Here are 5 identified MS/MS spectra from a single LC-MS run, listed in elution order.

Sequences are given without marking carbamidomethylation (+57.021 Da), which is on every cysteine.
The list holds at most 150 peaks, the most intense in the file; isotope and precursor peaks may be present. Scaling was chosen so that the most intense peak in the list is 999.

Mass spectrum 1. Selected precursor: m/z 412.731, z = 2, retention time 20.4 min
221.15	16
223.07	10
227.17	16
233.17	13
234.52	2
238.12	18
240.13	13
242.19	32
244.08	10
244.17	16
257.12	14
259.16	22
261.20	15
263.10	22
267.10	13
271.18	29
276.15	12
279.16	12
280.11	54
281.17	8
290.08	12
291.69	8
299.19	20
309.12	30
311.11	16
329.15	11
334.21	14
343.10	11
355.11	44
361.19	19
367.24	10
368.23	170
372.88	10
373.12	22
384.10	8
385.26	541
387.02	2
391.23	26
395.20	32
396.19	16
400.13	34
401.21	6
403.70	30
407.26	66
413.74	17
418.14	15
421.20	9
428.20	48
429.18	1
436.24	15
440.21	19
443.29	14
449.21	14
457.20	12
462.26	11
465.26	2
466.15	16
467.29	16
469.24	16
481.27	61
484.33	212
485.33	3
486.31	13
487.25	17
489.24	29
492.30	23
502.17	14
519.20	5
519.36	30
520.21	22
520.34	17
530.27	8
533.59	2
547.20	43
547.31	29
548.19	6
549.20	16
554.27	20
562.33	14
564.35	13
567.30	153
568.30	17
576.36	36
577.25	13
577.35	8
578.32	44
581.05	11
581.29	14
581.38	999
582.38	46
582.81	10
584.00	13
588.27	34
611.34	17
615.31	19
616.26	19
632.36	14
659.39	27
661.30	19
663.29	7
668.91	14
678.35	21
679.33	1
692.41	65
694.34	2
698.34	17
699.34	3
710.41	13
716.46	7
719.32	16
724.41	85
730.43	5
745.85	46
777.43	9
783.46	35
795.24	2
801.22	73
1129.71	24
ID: GGEPVPLR
Posterior probability: 90%
Stretches of unproven order: P6-R8
Ions assigned: 385.26 is y3, 484.33 is y4, 581.38 is y5, 710.41 is y6, 440.21 is b5, 271.18 is y2-NH3, 367.24 is y3-H2O, 368.23 is y3-NH3, 467.29 is y4-NH3, 564.35 is y5-NH3, 692.41 is y6-H2O, 407.26 is internal-PVPL, 485.33 is y4 iso1, 582.38 is y5 iso1

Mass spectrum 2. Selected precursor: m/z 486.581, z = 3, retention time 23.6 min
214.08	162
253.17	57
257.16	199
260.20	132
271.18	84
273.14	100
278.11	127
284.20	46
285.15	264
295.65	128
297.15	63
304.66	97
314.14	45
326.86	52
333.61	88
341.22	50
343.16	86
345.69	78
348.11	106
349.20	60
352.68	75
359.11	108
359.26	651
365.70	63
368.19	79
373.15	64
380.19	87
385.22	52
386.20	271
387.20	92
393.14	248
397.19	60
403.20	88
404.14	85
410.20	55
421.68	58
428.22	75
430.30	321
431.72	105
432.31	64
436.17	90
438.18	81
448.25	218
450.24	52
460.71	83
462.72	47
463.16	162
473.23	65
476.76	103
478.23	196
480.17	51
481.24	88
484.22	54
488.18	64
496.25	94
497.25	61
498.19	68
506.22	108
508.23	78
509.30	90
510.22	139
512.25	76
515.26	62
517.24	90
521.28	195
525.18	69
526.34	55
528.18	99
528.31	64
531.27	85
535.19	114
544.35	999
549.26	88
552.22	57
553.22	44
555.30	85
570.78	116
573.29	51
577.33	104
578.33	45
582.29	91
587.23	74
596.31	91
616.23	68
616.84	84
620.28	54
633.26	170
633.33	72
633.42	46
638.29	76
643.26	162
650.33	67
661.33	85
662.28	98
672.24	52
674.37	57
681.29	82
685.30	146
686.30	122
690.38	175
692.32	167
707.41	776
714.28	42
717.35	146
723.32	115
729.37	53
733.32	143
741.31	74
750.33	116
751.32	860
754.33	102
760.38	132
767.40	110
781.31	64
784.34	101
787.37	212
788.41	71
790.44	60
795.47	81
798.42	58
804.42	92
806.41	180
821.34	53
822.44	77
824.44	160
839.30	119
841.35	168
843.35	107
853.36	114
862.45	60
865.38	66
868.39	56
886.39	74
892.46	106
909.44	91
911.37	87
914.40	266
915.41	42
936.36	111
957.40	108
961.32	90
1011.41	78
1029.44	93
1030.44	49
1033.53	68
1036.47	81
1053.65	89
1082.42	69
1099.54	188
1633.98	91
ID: AKADYSDYNAVIK
Posterior probability: 99%
Stretches of unproven order: A1-Y5, V11-K13
Ions assigned: 359.26 is y3, 430.30 is y4, 544.35 is y5, 707.41 is y6, 822.44 is y7, 549.26 is b5, 751.32 is b7, 914.40 is b8, 690.38 is y6-NH3, 804.42 is y7-H2O, 892.46 is y8-NH3, 253.17 is b3-H2O, 368.19 is b4-H2O, 531.27 is b5-H2O, 733.32 is b7-H2O, 1011.41 is b9-NH3, 1082.42 is b10-NH3, 521.28 is a5, 886.39 is a8, 729.37 is precursor 2+, 284.20 is internal-AVI, 285.15 is internal-NAV, 393.14 is internal-DYN, 478.23 is internal-KADY, 480.17 is internal-SDYN

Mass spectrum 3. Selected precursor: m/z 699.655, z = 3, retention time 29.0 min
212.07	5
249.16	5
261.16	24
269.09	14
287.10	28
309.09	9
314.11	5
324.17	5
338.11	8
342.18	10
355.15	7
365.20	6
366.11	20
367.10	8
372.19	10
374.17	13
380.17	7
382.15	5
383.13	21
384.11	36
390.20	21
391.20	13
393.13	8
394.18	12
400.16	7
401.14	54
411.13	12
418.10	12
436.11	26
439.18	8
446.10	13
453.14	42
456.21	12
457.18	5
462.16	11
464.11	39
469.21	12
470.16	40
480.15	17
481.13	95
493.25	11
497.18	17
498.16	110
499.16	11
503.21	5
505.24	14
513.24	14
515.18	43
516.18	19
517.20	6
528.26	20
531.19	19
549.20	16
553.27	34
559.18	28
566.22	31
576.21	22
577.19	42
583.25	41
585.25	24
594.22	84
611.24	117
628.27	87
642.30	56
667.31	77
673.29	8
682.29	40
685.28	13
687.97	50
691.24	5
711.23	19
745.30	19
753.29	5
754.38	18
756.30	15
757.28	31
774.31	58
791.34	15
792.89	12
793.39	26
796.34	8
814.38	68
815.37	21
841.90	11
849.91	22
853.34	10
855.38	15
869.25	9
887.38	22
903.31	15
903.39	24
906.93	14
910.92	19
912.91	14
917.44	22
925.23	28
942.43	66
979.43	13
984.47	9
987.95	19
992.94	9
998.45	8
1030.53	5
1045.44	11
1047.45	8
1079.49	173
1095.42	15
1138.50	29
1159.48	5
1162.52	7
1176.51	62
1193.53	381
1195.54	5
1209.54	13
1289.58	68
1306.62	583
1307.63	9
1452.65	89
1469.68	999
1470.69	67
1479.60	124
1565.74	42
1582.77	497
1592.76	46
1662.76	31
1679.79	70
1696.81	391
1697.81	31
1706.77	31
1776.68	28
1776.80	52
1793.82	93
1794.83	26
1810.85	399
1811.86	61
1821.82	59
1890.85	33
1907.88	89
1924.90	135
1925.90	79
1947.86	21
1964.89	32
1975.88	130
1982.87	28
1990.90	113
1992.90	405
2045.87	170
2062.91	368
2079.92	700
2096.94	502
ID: DGNNNLYINHQFNYENK
Posterior probability: 99%
Stretches of unproven order: D1-G2, N16-K17
Ions assigned: 261.16 is y2, 390.20 is y3, 553.27 is y4, 667.31 is y5, 814.38 is y6, 942.43 is y7, 1079.49 is y8, 1193.53 is y9, 1306.62 is y10, 1469.68 is y11, 1582.77 is y12, 1696.81 is y13, 1810.85 is y14, 1924.90 is y15, 642.30 is y15 3+, 287.10 is b3, 401.14 is b4, 515.18 is b5, 628.27 is b6, 791.34 is b7, 372.19 is y3-H2O, 1176.51 is y9-NH3, 1289.58 is y10-NH3, 1452.65 is y11-NH3, 1565.74 is y12-NH3, 1679.79 is y13-NH3, 1793.82 is y14-NH3, 1907.88 is y15-NH3, 1964.89 is y16-NH3, 269.09 is b3-H2O, 383.13 is b4-H2O, 384.11 is b4-NH3, 497.18 is b5-H2O, 498.16 is b5-NH3, 611.24 is b6-NH3, 774.31 is b7-NH3, 887.38 is b8-NH3, 1138.50 is b10-NH3, 2096.94 is precursor, 342.18 is internal-NNL, 365.20 is internal-INH, 380.17 is internal-NHQ, 391.20 is internal-NLY, 400.16 is internal-GNNN, 505.24 is internal-NNLY, 528.26 is internal-YINH, 499.16 is b5-NH3 iso1, 1307.63 is y10 iso1, 1470.69 is y11 iso1, 1697.81 is y13 iso1, 1794.83 is y14-NH3 iso1, 1811.86 is y14 iso1, 1925.90 is y15 iso1

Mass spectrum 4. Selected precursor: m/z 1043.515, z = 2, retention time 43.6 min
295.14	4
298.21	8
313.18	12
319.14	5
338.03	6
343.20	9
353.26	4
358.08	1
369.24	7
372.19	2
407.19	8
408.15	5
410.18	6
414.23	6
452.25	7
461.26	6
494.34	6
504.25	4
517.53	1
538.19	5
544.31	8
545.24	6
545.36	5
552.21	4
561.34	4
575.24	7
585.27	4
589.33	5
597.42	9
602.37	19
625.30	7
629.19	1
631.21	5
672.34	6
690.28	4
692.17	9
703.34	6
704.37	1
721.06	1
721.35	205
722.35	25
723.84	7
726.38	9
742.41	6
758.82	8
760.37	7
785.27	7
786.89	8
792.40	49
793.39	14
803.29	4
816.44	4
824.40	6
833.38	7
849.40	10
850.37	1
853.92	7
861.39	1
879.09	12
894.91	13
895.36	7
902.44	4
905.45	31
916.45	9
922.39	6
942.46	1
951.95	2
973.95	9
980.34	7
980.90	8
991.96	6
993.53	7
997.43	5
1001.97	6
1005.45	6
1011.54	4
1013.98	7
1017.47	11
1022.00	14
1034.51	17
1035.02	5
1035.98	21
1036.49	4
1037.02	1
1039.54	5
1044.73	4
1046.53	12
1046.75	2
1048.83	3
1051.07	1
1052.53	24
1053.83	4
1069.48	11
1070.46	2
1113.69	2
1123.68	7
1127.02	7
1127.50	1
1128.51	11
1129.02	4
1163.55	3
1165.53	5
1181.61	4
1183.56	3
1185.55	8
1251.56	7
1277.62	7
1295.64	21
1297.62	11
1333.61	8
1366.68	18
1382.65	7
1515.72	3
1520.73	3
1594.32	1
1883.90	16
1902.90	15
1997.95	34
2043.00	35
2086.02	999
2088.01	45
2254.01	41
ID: IALAGYDSDQFLAPGDAYAK
Posterior probability: 90%
Stretches of unproven order: I1-L3, A4-Y6, D9-Q10, F11-L12, P14-D16, A17-K20
Ions assigned: 452.25 is y4, 721.35 is y7, 792.40 is y8, 1052.53 is y10, 1295.64 is y12, 1382.65 is y13, 894.91 is y17 2+, 298.21 is b3, 589.33 is b6, 704.37 is b7, 703.34 is y7-H2O, 850.37 is y16-H2O 2+, 1883.90 is y18-H2O, 942.46 is y18-H2O 2+, 1017.47 is b10-NH3, 1163.55 is b11-H2O, 1277.62 is b12-NH3, 561.34 is a6, 1034.51 is precursor-H2O 2+, 2086.02 is precursor, 722.35 is y7 iso1, 1035.02 is precursor-H2O 2+ iso1

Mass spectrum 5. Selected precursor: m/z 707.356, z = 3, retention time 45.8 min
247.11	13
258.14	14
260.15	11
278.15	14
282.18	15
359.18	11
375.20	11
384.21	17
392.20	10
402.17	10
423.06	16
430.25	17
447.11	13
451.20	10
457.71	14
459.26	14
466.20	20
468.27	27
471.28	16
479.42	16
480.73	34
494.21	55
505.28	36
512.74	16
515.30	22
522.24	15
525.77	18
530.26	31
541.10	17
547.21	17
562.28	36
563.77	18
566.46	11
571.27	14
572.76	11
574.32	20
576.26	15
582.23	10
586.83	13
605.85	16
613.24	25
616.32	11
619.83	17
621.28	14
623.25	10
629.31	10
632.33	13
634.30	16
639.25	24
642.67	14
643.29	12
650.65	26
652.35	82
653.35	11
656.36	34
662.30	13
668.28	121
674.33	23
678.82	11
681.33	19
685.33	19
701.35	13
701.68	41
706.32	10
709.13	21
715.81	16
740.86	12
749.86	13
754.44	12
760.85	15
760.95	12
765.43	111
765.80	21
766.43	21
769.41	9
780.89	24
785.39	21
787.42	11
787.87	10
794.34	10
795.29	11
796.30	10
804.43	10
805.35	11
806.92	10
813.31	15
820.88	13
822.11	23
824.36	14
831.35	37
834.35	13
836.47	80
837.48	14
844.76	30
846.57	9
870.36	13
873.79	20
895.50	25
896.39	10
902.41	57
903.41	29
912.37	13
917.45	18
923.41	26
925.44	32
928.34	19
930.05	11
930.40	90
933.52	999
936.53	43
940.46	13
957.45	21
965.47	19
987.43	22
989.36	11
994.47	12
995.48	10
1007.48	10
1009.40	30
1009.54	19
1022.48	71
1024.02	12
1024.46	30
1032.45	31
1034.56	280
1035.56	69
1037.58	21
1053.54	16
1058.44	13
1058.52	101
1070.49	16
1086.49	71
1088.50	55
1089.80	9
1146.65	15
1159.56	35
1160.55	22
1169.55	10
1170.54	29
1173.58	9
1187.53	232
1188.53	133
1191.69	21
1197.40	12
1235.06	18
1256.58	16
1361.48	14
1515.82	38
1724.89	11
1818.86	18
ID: YKGDGM(ox)YVGVTPALFINMK
Posterior probability: 99%
Stretches of unproven order: Y1-M6, Y7-V8, M18-K19
Ions assigned: 278.15 is y2, 392.20 is y3, 505.28 is y4, 652.35 is y5, 765.43 is y6, 836.47 is y7, 933.52 is y8, 1034.56 is y9, 668.28 is b6, 930.40 is b8, 987.43 is b9, 494.21 is b9 2+, 1086.49 is b10, 1187.53 is b11, 586.83 is y11-H2O 2+, 813.31 is b7-H2O, 1169.55 is b11-H2O, 902.41 is a8, 701.35 is precursor-H2O 3+, 701.68 is precursor-NH3 3+, 258.14 is internal-GVT, 282.18 is internal-PAL, 359.18 is internal-INM, 653.35 is y5 iso1, 766.43 is y6 iso1, 837.48 is y7 iso1, 903.41 is a8 iso1, 1035.56 is y9 iso1, 1188.53 is b11 iso1

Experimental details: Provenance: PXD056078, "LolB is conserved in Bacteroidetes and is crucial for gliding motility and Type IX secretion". The sample was obtained from Flavobacterium johnsoniae. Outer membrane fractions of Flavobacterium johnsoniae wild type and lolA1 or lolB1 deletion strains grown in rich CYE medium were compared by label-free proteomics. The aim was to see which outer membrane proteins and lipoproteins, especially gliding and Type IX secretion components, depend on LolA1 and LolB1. The proteins had been digested by trypsin. Note that the instrument was timsTOF Pro.